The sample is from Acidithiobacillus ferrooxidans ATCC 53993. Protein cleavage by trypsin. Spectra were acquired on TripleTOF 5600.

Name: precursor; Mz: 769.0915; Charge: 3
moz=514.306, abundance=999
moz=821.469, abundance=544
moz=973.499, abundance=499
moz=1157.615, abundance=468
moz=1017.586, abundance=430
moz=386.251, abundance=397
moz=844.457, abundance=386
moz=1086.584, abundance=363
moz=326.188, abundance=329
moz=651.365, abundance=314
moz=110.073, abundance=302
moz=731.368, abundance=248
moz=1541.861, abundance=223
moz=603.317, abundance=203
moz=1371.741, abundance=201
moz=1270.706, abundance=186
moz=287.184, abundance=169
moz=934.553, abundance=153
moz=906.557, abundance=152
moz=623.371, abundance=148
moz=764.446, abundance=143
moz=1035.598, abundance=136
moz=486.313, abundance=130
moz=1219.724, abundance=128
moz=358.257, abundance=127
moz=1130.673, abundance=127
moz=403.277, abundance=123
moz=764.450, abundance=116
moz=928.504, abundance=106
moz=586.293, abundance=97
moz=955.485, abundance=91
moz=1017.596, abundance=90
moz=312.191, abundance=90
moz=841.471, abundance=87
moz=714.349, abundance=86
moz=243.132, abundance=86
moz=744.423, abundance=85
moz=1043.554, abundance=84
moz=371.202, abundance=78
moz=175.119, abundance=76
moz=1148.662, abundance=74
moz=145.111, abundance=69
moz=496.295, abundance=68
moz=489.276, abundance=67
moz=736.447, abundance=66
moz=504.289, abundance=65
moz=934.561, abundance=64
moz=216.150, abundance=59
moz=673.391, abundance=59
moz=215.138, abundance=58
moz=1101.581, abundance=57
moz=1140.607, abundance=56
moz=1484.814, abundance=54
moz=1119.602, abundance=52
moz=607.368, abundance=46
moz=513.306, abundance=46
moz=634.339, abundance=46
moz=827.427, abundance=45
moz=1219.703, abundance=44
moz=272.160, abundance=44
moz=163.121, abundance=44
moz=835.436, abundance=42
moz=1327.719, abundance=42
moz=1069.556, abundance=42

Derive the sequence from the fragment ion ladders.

The precursor has m/z 769.0915 and charge 3+, which gives a neutral mass of 2304.253 Da.

We read the y series from the C-terminus, starting from water plus a proton (19.018):
y1 175.119: +156.101 = R
y ion 489.276: +314.157 = possibly Q + W
y ion 603.317: +114.041 = N
y ion 731.368: +128.051 = Q
y ion 844.457: +113.089 = L/I
y ion 973.499: +129.042 = E
y ion 1086.584: +113.085 = L/I
y ion 1157.615: +71.031 = A
y ion 1270.706: +113.091 = L/I
y ion 1371.741: +101.035 = T
y ion 1484.814: +113.073 = L/I
Interval from the last y ion to the full peptide (MH+): 820.45 = an open gap

Stepping through the b ions from the N-terminus, beginning from a proton (1.007):
b1 216.150: +215.143 = A with the terminal +144.10
b2 287.184: +71.034 = A
b3 386.251: +99.067 = V
b4 514.306: +128.055 = Q
b5 651.365: +137.059 = H
b6 764.450: +113.085 = L/I
b7 821.469: +57.019 = G
b8 934.561: +113.092 = L/I
b9 1035.598: +101.037 = T
b11 1219.724: +184.126 = possibly A + L/I

The steps fix [+144.1021]-AAVQHLGLTLALELQN[314.157 Da]R, where a mass stands for residues that they leave open. Mass does not tell L from I, so L stands for either.

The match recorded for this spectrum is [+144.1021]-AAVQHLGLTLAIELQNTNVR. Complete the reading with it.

Gap 314.157 -> TNV (314.159)
The whole peptide comes to 2304.304 Da, against 2304.253 measured.

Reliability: confident
What each peak is: 175.119 [y1]; 489.276 [y4]; 603.317 [y5]; 731.368 [y6]; 844.457 [y7]; 973.499 [y8]; 1086.584 [y9]; 1157.615 [y10]; 1270.706 [y11]; 1371.741 [y12]; 1484.814 [y13]; 1541.861 [y14]; 216.150 [b1]; 287.184 [b2]; 386.251 [b3]; 514.306 [b4]; 651.365 [b5]; 326.188 [b5^2]; 764.450 [b6]; 821.469 [b7]; 934.561 [b8]; 1035.598 [b9]; 1219.724 [b11]; 371.202 [y3-NH3]; 586.293 [y5-NH3]; 714.349 [y6-NH3]; 827.427 [y7-NH3]; 955.485 [y8-H2O]; 1069.556 [y9-NH3]; 1140.607 [y10-NH3]; 496.295 [b4-H2O]; 634.339 [b5-NH3]; 1017.596 [b9-H2O]; 1130.673 [b10-H2O]; 358.257 [a3]; 486.313 [a4]; 623.371 [a5]; 906.557 [a8]; 215.138 [LT internal]; 243.132 [IE internal]; 272.160 [GLT internal]; 110.073 [H immonium]